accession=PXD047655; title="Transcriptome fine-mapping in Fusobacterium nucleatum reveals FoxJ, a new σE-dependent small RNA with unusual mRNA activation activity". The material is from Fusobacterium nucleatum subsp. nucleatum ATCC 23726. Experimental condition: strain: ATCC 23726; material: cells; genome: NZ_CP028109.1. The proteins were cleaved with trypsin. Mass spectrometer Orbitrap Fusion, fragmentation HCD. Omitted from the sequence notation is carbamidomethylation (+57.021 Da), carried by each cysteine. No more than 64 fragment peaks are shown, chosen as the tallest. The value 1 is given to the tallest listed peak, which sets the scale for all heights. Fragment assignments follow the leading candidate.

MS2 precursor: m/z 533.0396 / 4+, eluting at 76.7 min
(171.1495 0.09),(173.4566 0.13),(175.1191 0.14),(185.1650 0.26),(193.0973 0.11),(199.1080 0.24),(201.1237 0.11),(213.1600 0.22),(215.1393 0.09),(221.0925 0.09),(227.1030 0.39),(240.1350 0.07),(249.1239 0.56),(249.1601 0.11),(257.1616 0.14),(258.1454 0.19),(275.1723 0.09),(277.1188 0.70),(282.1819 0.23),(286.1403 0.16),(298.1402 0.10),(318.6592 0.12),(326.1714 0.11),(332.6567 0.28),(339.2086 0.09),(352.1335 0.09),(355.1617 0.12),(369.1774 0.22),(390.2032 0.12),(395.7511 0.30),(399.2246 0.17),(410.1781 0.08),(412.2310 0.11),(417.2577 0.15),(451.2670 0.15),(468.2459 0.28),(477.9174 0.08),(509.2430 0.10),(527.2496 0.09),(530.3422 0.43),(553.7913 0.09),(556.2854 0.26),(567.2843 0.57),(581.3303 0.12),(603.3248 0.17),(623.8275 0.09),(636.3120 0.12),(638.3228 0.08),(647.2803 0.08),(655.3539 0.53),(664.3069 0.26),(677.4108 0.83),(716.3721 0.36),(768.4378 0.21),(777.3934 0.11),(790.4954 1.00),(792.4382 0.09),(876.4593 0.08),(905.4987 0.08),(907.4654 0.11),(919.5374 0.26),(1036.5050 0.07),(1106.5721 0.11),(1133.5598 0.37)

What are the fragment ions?
275.1723 y2, 412.2310 y3, 556.2854 y5, 655.3539 y6, 768.4378 y7, 905.4987 y8, 1106.5721 y10, 553.7913 y10++, 603.3248 y11++, 716.3721 y13++, 477.9174 y13+++, 213.1600 b2, 399.2246 b4, 257.1616 y2-H2O, 258.1454 y2-NH3, 638.3228 y6-NH3, 581.3303 b6-H2O, 185.1650 a2, 286.1403 int(VAD), 326.1714 int(VPE), 410.1781 int(GSHQ), 527.2496 int(PEVSN), 664.3069 int(PEVSNH)

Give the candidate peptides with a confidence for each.
IVADLSVPEVSNHIVGSHQK
Match probability: 0.99

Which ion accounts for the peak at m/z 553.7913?
Ion: y10++. m/z: 553.7913. Corresponds to the last 10 residues (SNHIVGSHQK), charge 2+.